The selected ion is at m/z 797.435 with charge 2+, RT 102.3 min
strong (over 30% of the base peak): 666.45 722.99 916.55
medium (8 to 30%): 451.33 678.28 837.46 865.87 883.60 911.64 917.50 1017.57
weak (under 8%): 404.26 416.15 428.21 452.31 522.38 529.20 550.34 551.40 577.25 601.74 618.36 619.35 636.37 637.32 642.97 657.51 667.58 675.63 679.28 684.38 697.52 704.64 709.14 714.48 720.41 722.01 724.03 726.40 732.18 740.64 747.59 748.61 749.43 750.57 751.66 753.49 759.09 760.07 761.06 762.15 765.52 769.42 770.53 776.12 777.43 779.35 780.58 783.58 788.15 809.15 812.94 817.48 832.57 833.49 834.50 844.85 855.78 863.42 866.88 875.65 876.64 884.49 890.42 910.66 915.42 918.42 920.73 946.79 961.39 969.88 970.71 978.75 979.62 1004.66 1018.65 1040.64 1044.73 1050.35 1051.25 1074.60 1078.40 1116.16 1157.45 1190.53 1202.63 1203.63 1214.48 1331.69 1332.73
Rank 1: (tmtpro)-VWNLVTGQEIM
Posterior probability: 99%
PTMs: a TMTpro tag on the N-terminus
Monoisotopic mass: 1592.8557 Da
Share of listed intensity explained: 22%
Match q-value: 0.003
Neutral mass: 1592.855 Da
Order not shown by the fragments: W2-N3, I10-M11
Peak annotations: b1 at 404.26; y5 at 577.25; y6 at 678.28; y6 isotope at 679.28; y7 at 777.43; b4 at 817.48; y8 at 890.42; b5 at 916.55; b5 isotope at 917.50; b6 at 1017.57; b6 isotope at 1018.65; b7 at 1074.60; y10 at 1190.53; b8 at 1202.63; b8 isotope at 1203.63; b9 at 1331.69; b9 isotope at 1332.73

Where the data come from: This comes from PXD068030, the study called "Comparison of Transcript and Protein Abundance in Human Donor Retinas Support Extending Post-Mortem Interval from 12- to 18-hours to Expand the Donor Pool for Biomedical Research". Sample origin: Homo sapiens. The study tested whether extending the post-mortem interval from 12 to 18 hours changes transcript and protein abundance in human donor retinas. Paired eyes from 7 donors were used: the right eye retina was preserved at 12 hours and the left eye at 18 hours. Proteins were measured by TMTpro 16-plex quantitative proteomics, with all samples in one multiplex split into high-pH fractions. The sample: material: retina (macular punch inferior to fovea); mixed in multiplex: post-mortem interval 12 h and 18 h, 7 donors; fraction: high pH fraction 31% acetonitrile. Digestion of the proteins employed trypsin. Peptides were fragmented with CID and the spectra were recorded on Orbitrap Eclipse. Fragments were measured at unit resolution, so match them within 0.5 m/z.